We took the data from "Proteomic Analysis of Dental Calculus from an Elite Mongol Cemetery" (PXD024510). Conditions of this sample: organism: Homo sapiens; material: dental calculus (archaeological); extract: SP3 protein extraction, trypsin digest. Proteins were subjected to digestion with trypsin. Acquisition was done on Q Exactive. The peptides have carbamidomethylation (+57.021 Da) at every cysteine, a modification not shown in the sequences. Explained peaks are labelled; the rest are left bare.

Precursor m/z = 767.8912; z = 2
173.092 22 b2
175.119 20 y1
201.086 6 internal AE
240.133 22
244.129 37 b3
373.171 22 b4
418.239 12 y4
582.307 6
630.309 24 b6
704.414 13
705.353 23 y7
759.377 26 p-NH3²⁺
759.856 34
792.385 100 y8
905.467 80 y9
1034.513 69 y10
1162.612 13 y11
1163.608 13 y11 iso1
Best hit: TAAEKQ[+0.9840]ISSAEATAR
Assignment confidence: almost certain, 99%
PTMs: deamidation on Q6
Monoisotopic mass: 1533.7635 Da
Error: +2.9 ppm
Explained intensity: 86%
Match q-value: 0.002
Measured neutral mass: 1533.768 Da